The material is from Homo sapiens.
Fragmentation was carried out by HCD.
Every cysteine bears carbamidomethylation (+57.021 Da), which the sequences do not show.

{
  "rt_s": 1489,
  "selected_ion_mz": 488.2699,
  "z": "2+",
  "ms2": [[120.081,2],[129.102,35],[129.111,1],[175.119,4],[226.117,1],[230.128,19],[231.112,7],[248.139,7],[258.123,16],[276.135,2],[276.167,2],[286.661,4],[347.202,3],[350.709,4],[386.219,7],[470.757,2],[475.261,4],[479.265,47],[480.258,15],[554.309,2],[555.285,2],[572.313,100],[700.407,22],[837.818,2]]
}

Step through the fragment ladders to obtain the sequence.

The uncharged mass of the precursor at m/z 488.2699 (2+) is 974.525 Da.

y ladder, read from the C-terminal end, beginning with water plus a proton (19.018):
y1 175.119: +156.101 = R
y2 276.167: +101.048 = T
y3 347.202: +71.035 = A
y4 475.261: +128.059 = Q
y5 572.313: +97.052 = P
y6 700.407: +128.094 = K
Subtract the last y ion from the whole peptide (MH+): 275.13 = a gap consistent with F + Q, or K + M(+15.99)

What the steps support is <gap 275.13>KPQATR; they leave the rest open.

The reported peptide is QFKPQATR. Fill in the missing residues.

- QF: calculated 275.127, observed 275.13
Whole peptide: calculated 974.530 Da, measured 974.525.

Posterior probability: 0.99
Assignments:
m/z 120.081: immonium F
m/z 175.119: y1
m/z 226.117: int(PQ)
m/z 248.139: a2
m/z 258.123: b2-H2O
m/z 276.135: b2
m/z 276.167: y2
m/z 286.661: y5^2+
m/z 347.202: y3
m/z 350.709: y6^2+
m/z 386.219: b3-H2O
m/z 475.261: y4
m/z 479.265: prec-H2O^2+
m/z 554.309: y5-H2O
m/z 555.285: y5-NH3
m/z 572.313: y5
m/z 700.407: y6